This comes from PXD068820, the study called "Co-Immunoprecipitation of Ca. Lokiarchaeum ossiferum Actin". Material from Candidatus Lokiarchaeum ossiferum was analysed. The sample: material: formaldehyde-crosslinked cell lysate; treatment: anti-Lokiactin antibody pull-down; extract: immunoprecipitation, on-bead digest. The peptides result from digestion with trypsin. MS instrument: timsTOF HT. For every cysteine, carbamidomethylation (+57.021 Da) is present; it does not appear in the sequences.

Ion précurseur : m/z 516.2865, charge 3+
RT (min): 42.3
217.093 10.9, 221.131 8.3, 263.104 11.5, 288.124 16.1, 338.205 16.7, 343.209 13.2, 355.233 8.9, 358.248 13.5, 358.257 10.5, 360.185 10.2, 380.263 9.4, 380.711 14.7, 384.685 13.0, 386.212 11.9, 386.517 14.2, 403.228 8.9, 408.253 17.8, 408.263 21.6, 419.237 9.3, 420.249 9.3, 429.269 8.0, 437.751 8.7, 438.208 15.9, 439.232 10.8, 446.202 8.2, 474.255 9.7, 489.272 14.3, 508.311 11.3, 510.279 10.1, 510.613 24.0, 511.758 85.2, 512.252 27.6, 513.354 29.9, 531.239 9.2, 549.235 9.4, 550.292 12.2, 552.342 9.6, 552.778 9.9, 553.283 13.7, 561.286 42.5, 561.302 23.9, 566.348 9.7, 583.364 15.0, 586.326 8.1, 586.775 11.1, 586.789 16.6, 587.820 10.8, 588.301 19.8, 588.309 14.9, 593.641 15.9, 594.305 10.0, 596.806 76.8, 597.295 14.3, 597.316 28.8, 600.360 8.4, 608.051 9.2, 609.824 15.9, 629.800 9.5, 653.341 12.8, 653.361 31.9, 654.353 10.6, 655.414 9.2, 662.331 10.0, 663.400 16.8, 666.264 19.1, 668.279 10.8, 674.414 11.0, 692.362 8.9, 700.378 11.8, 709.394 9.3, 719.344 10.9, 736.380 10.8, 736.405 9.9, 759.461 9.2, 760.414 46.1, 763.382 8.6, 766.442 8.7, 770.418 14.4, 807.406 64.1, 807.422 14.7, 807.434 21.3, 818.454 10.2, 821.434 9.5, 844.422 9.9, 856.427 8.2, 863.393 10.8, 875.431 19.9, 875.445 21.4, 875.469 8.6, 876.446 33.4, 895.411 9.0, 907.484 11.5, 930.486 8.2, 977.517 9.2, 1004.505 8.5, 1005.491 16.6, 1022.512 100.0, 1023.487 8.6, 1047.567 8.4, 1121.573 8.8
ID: QIIAVFDCSRPIK [secure, 99%]
Modifications: only the fixed ones | Mass error: +2.5 ppm | Explained intensity: 41% | Backbone bonds with an ion: 7 of 12 | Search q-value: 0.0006 | Stretches of unproven order: Q1-I2, C8-S9, R10-K13
Peaks accounted for:
internal-FD	263.10
b(3)-NH3	338.21
b(3)	355.23
y(6)++	380.71
b(4)-H2O	408.26
b(5)-NH3	508.31
precursor-H2O+++	510.28
precursor-NH3+++	510.61
y(8)++	511.76
y(4)	513.35
y(9)-NH3++	552.78
y(9)++	561.29
y(5)-NH3	583.36
b(10)-H2O++	586.79
y(10)-NH3++	588.30
y(10)++	596.81
y(11)++	653.36
b(12)-NH3++	692.36
y(6)	760.41
b(7)-NH3	770.42
y(7)	875.45
y(8)-H2O	1004.51
y(8)-NH3	1005.49
y(8)	1022.51
y(9)	1121.57